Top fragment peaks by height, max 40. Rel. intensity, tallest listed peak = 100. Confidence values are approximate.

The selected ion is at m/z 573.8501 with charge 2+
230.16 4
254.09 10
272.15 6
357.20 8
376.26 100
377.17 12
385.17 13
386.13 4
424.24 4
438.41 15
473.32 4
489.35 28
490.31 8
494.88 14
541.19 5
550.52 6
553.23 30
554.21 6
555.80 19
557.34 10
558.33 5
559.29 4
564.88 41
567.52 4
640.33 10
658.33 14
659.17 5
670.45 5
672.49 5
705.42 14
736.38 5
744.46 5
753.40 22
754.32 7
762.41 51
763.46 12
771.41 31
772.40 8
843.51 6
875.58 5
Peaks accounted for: y1 at 376.26 | y2 at 489.35 | y4 at 705.42 | y5 at 762.41 | y6 at 875.58 | y6^2 at 438.41 | y7^2 at 494.88 | b3 at 272.15 | b4 at 385.17 | b7 at 658.33 | b8 at 771.41 | y5-H2O at 744.46 | b3-H2O at 254.09 | b5-H2O at 424.24 | b6-H2O at 553.23 | b7-H2O at 640.33 | b8-H2O at 753.40 | a4 at 357.20 | p-H2O^2 at 564.88 | y1+i at 377.17 | b4+i at 386.13 | y2+i at 490.31 | b6-H2O+i at 554.21 | b7+i at 659.17 | b8-H2O+i at 754.32 | y5+i at 763.46 | b8+i at 772.40
Peptide call: GTLLGESLK[TMT6plex] - 0.99
Modified residues: a TMT 6/10/11-plex tag on K9
Molecular formula: C48[13C]4H92N11[15N]O16
Monoisotopic mass: 1145.6859 Da
Precursor mass error: -0.2 ppm
Intensity explained: 85%
Cleavages seen: 6 of 8
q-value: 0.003
Source protein: TIP41-like protein (TIPRL, O75663)
Position in protein: 118-126
Species: Homo sapiens

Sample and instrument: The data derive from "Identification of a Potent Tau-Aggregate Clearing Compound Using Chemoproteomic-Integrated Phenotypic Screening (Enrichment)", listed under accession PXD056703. Sample origin: Homo sapiens. Chemoproteomic target identification for a tau-aggregate clearing compound: SH-SY5Y cells were treated with photoaffinity/alkyne probe compounds with or without excess competitor compound, and probe-labelled proteins were enriched and quantified by TMT multiplexing. The study aims to find the protein targets (e.g. ER thioredoxin-domain proteins) that mediate tau aggregate clearance. Experimental condition: strain: SH-SY5Y; material: cell lysate; extract: streptavidin enrichment of probe-labelled proteins. The proteins were cleaved with trypsin. Fragmentation by CID; spectra measured on Orbitrap Fusion Lumos. Low-resolution MS/MS; allow 0.5 m/z on fragment masses.